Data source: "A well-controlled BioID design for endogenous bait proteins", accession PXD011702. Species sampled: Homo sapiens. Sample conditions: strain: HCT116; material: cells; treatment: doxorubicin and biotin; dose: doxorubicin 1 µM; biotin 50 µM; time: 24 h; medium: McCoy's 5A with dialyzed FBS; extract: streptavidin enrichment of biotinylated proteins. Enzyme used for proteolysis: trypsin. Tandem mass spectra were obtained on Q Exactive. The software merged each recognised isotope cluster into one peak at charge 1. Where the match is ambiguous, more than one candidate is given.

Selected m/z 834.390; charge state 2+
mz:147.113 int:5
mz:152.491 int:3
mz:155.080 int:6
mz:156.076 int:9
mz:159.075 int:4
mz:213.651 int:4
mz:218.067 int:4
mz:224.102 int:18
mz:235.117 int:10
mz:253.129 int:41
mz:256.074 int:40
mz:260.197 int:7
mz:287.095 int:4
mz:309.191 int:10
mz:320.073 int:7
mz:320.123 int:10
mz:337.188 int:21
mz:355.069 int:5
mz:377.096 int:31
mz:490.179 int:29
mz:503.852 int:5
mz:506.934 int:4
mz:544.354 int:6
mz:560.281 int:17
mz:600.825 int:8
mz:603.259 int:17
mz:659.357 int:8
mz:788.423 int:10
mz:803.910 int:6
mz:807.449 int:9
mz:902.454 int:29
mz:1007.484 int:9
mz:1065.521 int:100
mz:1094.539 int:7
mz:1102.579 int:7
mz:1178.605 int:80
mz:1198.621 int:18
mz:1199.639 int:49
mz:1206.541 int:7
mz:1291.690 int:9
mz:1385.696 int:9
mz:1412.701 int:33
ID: GPC(cys)IIYNEDNGIIK
Match probability: 0.90
Modified residues: cysteinylation on C3
Intensity explained: 46%
Cleavages seen: 8 of 13
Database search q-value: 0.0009
Precursor neutral mass: 1666.765 Da
Marked peaks: y1 at 147.113, b2 at 155.080, y2 at 260.197, internal PC(cys) at 320.073, b3 at 377.096, b4 at 490.179, b5 at 603.259, y7 at 788.423, y8 at 902.454, y9 at 1065.521, y10 at 1178.605, y11 at 1291.690